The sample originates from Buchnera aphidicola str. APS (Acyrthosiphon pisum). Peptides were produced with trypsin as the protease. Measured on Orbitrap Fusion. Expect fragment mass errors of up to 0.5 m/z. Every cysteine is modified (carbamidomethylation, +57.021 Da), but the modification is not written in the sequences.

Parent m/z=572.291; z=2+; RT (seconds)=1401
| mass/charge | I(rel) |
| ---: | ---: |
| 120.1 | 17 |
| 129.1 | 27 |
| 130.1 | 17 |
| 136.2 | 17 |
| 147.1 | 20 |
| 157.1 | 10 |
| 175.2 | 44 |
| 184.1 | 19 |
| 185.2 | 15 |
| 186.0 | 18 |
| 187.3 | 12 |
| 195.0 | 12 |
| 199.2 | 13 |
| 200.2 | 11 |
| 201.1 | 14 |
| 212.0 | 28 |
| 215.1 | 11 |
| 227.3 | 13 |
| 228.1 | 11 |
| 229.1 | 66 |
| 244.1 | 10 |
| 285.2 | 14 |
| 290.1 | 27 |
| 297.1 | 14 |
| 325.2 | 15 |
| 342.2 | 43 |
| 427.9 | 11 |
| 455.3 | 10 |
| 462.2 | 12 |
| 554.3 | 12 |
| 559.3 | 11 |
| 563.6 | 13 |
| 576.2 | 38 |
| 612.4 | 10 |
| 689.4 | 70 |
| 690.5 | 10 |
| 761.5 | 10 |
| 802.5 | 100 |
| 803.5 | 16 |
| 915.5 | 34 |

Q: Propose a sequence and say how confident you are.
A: NNILLNGDDR [99%]

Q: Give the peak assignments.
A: 157.1 (y1-18); 175.2 (y1); 201.1 (a2); 212.0 (b2-17); 229.1 (b2); 290.1 (y2); 325.2 (b3-17); 342.2 (b3); 455.3 (b4); 462.2 (y4); 559.3 (y5-17); 563.6 (precursor-18^2); 576.2 (y5); 689.4 (y6); 690.5 (y6 M+1); 802.5 (y7); 803.5 (y7 M+1); 915.5 (y8)

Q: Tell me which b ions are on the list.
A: b2, b3 and b4.